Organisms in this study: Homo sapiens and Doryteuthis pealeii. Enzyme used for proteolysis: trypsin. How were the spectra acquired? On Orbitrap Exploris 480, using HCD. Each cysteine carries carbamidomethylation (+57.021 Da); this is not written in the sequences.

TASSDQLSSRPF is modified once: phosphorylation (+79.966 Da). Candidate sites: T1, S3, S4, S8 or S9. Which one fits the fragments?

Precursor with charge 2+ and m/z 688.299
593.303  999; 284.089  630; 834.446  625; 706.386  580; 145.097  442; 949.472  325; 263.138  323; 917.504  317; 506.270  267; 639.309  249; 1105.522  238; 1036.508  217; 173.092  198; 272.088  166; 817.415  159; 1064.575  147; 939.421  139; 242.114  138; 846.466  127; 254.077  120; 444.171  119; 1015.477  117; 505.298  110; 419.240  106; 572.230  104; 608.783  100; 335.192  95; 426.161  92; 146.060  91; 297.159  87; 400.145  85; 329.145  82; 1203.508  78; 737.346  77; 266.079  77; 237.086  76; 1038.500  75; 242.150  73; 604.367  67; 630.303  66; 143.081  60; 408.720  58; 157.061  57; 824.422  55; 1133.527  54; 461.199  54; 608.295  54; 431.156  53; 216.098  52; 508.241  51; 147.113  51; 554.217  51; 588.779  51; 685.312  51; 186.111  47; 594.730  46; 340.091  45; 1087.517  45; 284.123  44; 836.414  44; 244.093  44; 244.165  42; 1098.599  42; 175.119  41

Modification site S3, peptide TAS(ph)SDQLSSRPF. A fit to b3 at 340.091 and y9 at 1036.508 is obtained with S3 and not with S4. ion(s): b2 at 173.092 and y10 at 1203.508 | fits: S3 | does not fit: T1. S3 accounts for y5 at 593.303, y6 at 706.386 and y7 at 834.446, which S8 cannot do.

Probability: 0.99
Fragment matches:
145.097	a2
173.092	b2
216.098	int. DQ-28
242.114	b3-98
242.150	int. QL
244.093	int. DQ
263.138	y2
329.145	b4-98
340.091	b3
408.720	y7-18^2+
419.240	y3
444.171	b5-98
506.270	y4
508.241	b10-98^2+
572.230	b6-98
588.779	y11-98^2+
593.303	y5
639.309	p-98^2+
685.312	b7-98
706.386	y6
817.415	y7-17
834.446	y7
949.472	y8
1015.477	b10-98
1036.508	y9
1105.522	y10-98
1203.508	y10